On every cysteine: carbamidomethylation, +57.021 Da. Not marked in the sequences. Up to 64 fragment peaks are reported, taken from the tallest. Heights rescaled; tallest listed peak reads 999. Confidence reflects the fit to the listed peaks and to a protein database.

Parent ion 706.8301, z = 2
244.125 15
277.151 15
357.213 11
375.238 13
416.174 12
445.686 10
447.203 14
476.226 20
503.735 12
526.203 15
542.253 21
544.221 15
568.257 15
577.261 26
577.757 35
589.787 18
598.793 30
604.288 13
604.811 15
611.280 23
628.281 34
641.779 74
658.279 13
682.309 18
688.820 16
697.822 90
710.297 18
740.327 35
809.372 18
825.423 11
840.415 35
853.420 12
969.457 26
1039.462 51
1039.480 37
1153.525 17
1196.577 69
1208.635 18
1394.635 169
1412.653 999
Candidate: TDINEHVDDINK
Match confidence: 99%
Monoisotopic mass: 1411.6579 Da
Mass error: -8.7 ppm
Explained intensity: 66%
Backbone bonds with an ion: 6 of 11
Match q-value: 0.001
Precursor neutral mass: 1411.646 Da
Cleavage: one end was not made by the enzyme
Residues the ladder does not order: T1-D2, D8-K12
Fragment annotation:
244.125 15 y2-NH3
277.151 15 ?
357.213 11 y3-NH3
375.238 13 ?
416.174 12 ?
445.686 10 ?
447.203 14 ?
476.226 20 y8-H2O²⁺
503.735 12 ?
526.203 15 ?
542.253 21 y9²⁺
544.221 15 ?
568.257 15 ?
577.261 26 ?
577.757 35 ?
589.787 18 y10-H2O²⁺
598.793 30 y10²⁺
604.288 13 y5
604.811 15 ?
611.280 23 ?
628.281 34 ?
641.779 74 ?
658.279 13 ?
682.309 18 a6
688.820 16 ?
697.822 90 precursor-H2O²⁺
710.297 18 b6
740.327 35 ?
809.372 18 b7
825.423 11 ?
840.415 35 y7
853.420 12 ?
969.457 26 y8
1039.462 51 ?
1039.480 37 ?
1153.525 17 ?
1196.577 69 y10
1208.635 18 ?
1394.635 169 ?
1412.653 999 precursor

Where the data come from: Peptides were generated by digestion with trypsin.